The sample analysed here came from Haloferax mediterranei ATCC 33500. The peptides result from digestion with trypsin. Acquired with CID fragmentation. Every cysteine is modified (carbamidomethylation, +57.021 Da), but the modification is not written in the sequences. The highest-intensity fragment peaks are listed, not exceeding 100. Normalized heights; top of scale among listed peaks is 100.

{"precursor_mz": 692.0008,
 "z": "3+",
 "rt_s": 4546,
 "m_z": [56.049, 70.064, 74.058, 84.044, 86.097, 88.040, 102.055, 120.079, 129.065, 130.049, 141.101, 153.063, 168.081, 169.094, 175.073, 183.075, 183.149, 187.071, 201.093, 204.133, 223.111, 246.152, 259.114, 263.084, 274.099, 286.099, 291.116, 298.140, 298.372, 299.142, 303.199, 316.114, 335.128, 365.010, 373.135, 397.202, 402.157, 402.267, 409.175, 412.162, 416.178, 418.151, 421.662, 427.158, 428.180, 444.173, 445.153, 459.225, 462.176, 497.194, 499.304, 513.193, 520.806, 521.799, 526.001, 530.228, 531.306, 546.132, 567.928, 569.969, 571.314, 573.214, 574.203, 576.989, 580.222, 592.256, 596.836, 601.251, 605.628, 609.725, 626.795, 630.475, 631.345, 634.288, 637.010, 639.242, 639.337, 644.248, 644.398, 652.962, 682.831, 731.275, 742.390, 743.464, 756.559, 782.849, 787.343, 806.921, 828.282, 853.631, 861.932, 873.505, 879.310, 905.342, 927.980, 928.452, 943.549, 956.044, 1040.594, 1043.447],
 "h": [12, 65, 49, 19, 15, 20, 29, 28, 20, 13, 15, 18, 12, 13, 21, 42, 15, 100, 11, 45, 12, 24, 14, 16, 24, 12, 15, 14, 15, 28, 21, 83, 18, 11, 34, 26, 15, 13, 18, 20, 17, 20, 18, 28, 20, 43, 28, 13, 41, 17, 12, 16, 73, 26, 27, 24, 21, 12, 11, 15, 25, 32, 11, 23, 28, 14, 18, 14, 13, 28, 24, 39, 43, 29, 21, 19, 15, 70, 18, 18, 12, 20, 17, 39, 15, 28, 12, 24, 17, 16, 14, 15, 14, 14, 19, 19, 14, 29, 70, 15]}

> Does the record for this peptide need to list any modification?
Yes. Mods: acetylation on the N-terminus.

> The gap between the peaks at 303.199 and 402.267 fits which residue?
Gap of 99.068 observed, consistent with residue mass 99.068 for valine (V).

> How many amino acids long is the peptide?
Residue count: 20.

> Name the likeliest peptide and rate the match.
[Acetyl]-SADEQASDSTPAEVIEVVGK (prob. 99%)

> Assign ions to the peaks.
ion	m/z
immonium P	70.064
immonium T	74.058
immonium E-H2O	84.044
immonium L/I	86.097
immonium D	88.040
a1	102.055
b1	130.049
b2-H2O	183.075
y2	204.133
PAE internal	298.140
y3	303.199
b3	316.114
DEQ internal	373.135
y4	402.267
EQAS internal	416.178
ADEQ internal	444.173
b4	445.153
y10++	520.806
y5	531.306
b5	573.214
b6	644.248
y6	644.398
b7	731.275
y15-H2O++	742.390
y7	743.464
y16-NH3++	806.921
y18-H2O++	928.452
y9	943.549
y10	1040.594

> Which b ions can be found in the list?
b1, b3, b4, b5, b6 and b7.

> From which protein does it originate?
Small ribosomal subunit protein eS28 (rps28E, I3R866), residues 2 to 21.

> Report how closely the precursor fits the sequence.
The error is +2.7 ppm relative to the theoretical m/z of 691.9989.